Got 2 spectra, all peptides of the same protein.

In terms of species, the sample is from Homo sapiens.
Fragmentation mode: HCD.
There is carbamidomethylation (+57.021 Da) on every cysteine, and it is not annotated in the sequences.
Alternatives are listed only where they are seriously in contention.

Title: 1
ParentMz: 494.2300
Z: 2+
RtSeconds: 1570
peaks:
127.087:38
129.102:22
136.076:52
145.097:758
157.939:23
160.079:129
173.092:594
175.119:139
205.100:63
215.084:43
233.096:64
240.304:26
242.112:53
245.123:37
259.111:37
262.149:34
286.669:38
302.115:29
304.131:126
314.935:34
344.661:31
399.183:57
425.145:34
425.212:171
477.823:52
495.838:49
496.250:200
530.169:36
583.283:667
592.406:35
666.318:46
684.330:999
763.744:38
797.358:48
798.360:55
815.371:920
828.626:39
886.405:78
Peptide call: TAMTSAYSR (prob. 99%)
Annotated peaks:
y6: 684.330
y7: 815.371
a2: 145.097
y5: 583.283
b2: 173.092
y4: 496.250
y3: 425.212
y1: 175.119
b3: 304.131
y8: 886.405
internal MT: 233.096
internal MT-CO: 205.100
y7-H2O++: 399.183
immonium Y: 136.076
y7-H2O: 797.358
y6-H2O: 666.318
internal MT-H2O: 215.084
y2-NH3: 245.123
y2: 262.149

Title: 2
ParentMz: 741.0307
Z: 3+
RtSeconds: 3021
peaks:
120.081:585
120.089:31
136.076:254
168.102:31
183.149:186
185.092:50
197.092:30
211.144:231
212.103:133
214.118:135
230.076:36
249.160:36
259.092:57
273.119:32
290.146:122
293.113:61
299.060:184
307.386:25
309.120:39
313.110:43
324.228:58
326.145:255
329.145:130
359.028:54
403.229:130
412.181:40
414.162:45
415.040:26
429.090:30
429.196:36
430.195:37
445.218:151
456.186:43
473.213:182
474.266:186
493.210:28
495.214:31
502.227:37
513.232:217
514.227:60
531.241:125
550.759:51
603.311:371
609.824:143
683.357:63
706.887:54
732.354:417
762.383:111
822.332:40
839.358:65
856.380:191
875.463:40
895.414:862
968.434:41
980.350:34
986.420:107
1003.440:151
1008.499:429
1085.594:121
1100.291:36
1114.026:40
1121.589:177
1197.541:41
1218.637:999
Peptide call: VNDTTPNNFPLLYEEALRD (prob. 99%)
Annotated peaks:
y10: 1218.637
y7: 895.414
immonium F: 120.081
y8: 1008.499
y6: 732.354
y5: 603.311
internal PNN: 326.145
immonium Y: 136.076
internal PL: 211.144
b5-H2O: 513.232
b8: 856.380
internal PL-CO: 183.149
y4: 474.266
internal PNNF: 473.213
y9: 1121.589
b9: 1003.440
y10++: 609.824
b2: 214.118
internal PN: 212.103
b3: 329.145
y3: 403.229
b5: 531.241
y2: 290.146
b9-NH3: 986.420
b8-NH3: 839.358
y11++: 683.357
internal YE: 293.113
internal PLL: 324.228
internal EE: 259.092
b4-H2O: 412.181
b4: 430.195
internal ND: 230.076
y2-NH3: 273.119
b2-NH3: 197.092

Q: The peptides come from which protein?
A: Melanoma-associated antigen B4 (MAGEB4, O15481).

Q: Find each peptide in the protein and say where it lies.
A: VNDTTPNNFPLLYEEALRD (292-310), TAMTSAYSR (328-336).

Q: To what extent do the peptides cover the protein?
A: 8% of the sequence (28 out of 346 residues).